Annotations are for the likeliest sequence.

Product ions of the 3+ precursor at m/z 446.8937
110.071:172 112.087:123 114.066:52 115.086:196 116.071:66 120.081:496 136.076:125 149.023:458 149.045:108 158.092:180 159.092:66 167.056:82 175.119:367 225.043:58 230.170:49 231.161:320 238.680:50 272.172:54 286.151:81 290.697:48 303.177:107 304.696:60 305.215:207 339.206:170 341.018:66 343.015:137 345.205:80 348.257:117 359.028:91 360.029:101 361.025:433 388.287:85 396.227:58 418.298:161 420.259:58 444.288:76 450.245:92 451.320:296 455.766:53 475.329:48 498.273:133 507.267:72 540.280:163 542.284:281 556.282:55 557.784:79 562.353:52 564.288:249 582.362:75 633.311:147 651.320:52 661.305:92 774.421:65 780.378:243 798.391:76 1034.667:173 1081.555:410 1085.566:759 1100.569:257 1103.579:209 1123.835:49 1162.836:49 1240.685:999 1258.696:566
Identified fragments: y1 175.119, y3 303.177, y4 450.245, y5 507.267, y6 564.288, b1^2 231.161, b2^2 304.696, y1-17 158.092, y3-17 286.151, y7-98 633.311, y8-98 780.378, b3-98^2 339.206, b5-98^2 396.227, b7-98^2 498.273, immonium R-17 112.087, immonium F 120.081, whole tag 305.215
Best candidate: (+304.21)-RFS(+79.97)GGFGAR
ID confidence: 99%
Calculated mass: 1337.6566 Da; Mass error: +2.0 ppm; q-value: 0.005

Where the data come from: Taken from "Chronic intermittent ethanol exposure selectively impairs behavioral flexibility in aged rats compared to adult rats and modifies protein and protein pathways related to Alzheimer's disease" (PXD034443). The sample analysed here came from Rattus norvegicus. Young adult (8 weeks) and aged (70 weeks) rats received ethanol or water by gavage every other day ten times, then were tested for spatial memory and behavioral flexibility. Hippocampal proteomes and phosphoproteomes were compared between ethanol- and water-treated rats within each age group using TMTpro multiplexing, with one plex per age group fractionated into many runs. Cleaved with trypsin. Data acquired on Q Exactive HF.